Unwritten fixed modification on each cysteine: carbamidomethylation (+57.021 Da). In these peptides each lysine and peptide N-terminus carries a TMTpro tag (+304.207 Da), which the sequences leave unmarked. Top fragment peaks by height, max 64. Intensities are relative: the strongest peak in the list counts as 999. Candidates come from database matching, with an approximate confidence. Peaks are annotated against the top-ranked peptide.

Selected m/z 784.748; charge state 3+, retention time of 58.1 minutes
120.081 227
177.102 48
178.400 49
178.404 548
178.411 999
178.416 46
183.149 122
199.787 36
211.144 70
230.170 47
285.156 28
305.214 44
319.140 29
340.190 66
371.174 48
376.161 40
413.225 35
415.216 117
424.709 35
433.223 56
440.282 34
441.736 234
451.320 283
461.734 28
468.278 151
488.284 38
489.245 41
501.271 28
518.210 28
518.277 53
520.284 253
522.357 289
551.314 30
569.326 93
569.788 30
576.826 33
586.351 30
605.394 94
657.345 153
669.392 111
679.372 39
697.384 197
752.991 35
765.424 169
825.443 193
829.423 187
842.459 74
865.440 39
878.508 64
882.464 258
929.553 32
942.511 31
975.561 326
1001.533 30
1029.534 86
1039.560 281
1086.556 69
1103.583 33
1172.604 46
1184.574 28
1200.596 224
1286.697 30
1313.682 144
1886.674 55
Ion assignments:
451.320 → y1 +K
522.357 → y2 +A
669.392 → y3 +M[+15.9949]
829.423 → y4 +C
415.216 → y4++
942.511 → y5 +I
1039.560 → y6 +P
520.284 → y6++
576.826 → y7++ +L
468.278 → b1 +Y
569.326 → b2 +T
697.384 → b3 +Q
825.443 → b4 +Q
882.464 → b5 +G
1029.534 → b6 +F
1086.556 → b7 +G
1200.596 → b8 +N
1313.682 → b9 +L
605.394 → y3-CH4SO
765.424 → y4-CH4SO
878.508 → y5-CH4SO
975.561 → y6-CH4SO
488.284 → y6-CH4SO++
551.314 → b2-H2O
679.372 → b3-H2O
865.440 → b5-NH3
440.282 → a1
1001.533 → a6
1172.604 → a8
183.149 → int LP-CO
211.144 → int LP
285.156 → int GNL
319.140 → int FGN
371.174 → int PIC
376.161 → int GFGN
518.210 → int PICM[+15.9949]
120.081 → Imm-F
305.214 → tag ion
Candidate peptides: {"YTQQGFGNLPICM[+15.9949]AK": "secure"}
Mods: oxidation on M13
Elemental formula: C92[13C]14H168N22[15N]4O29S2
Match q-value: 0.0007
Taxon: Homo sapiens
Observed mass: 2351.222 Da

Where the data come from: Origin (species): Homo sapiens. Peptides were produced with trypsin as the protease. The spectra come from Orbitrap Fusion Lumos, and fragmentation was by HCD.